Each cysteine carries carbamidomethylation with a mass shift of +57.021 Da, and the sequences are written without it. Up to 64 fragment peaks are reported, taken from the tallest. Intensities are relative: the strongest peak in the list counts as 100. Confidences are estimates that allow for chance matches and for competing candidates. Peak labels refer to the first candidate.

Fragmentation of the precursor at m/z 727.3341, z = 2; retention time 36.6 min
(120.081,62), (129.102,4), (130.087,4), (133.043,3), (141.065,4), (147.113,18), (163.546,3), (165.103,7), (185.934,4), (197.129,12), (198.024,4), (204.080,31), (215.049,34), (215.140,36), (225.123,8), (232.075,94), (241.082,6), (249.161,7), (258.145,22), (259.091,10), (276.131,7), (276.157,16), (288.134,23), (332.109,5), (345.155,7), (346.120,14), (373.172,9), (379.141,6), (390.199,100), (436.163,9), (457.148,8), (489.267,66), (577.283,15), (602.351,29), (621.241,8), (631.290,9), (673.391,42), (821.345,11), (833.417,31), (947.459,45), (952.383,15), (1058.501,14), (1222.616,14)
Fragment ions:
m/z 390.199: y_3+
m/z 232.075: b_2+
m/z 489.267: y_4+
m/z 120.081: imm. F
m/z 947.459: y_8+
m/z 673.391: y_6+
m/z 833.417: y_7+
m/z 204.080: a_2+
m/z 602.351: y_5+
m/z 258.145: y_2-H2O+
m/z 147.113: y_1+
m/z 276.157: y_2+
m/z 346.120: NCA internal
m/z 1058.501: y_9-NH3+
m/z 373.172: y_3-NH3+
m/z 436.163: CFQ internal
m/z 621.241: b_5+
m/z 379.141: b_3+
m/z 129.102: y_1-H2O+
m/z 130.087: y_1-NH3+
m/z 133.043: imm. C(cam)
Putative peptide: ACFQNCALVNEK
Chance of being right: 99%
Other contenders: none
Modified residues: only the fixed ones | Chemical formula: C60H96N18O20S2 | Monoisotopic mass: 1452.6490 Da | Precursor error: +3.2 ppm | Intensity explained: 71% | Bonds covered: 10 of 11 | From protein: Apical sushi protein (PF3D7_0405900, Q8I1W9) | Protein's organism: Plasmodium falciparum | Neutral mass: 1452.654 Da

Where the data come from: The sample analysed here came from Plasmodium falciparum 3D7. The study tests how inhibiting N-myristoyltransferase with IMP-1002 during schizogony affects protein myristoylation in synchronized blood-stage Plasmodium falciparum. Parasites were metabolically labelled with the myristic acid analogue YnMyr for 11 hours (34 to 45 hours post-invasion) in the presence of IMP-1002 or DMSO. Labelled proteins were click-tagged, enriched on neutravidin and quantified label-free, with 3 biological replicates each injected 3 times. Sample details: strain: 3D7; material: schizont-stage parasites (saponin-lysed infected erythrocytes); treatment: vehicle (DMSO); time: 11 hours labelling, 34 to 45 hours post-invasion; medium: RPMI 1640 with Albumax II; extract: YnMyr-labelled proteins, neutravidin enriched. Proteins were proteolysed with trypsin. The instrument used was Q Exactive.